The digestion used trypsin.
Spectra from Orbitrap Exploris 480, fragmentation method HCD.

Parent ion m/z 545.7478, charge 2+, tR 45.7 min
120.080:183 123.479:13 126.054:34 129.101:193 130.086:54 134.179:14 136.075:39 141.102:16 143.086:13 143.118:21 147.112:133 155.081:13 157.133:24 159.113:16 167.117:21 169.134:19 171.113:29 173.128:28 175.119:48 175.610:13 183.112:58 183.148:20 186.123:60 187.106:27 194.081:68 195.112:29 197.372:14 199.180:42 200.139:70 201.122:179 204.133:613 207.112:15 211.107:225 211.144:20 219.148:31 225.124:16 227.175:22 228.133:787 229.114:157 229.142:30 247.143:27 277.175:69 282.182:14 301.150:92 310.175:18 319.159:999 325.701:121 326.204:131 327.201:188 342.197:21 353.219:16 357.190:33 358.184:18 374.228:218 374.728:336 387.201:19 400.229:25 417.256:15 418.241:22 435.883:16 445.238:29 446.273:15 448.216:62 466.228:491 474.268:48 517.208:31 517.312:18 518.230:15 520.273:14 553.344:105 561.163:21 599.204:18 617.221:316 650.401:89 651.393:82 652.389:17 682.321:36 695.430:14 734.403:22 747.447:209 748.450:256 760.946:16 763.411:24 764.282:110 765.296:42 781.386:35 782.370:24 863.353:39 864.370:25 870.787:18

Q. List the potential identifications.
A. VQVFC[Trioxidation]FDGK
Certainty: probable, 90%
Other candidates: none

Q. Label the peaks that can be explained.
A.
imm. F 120.080
y1-H2O 129.101
y1-NH3 130.086
y1 147.112
y2-H2O 186.123
y2-NH3 187.106
a2 200.139
y2 204.133
b2-NH3 211.107
internal-VF-CO 219.148
b2 228.133
internal-VF 247.143
y3-H2O 301.150
b3-NH3 310.175
y3 319.159
b3 327.201
a4 446.273
y4-H2O 448.216
y4 466.228
b4 474.268
internal-FC[Trioxidation]FD 561.163
y5-H2O 599.204
y5 617.221
y6 764.282
y7 863.353

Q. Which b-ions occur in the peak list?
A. b2, b3 and b4.

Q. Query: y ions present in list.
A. y1, y2, y3, y4, y5, y6 and y7.

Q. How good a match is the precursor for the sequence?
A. The mass error is +0.9 ppm, as the calculated m/z is 545.7473.

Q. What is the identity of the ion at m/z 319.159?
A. The signal at m/z 319.159 is annotated y3: the last 3 residues (DGK), charge 1+.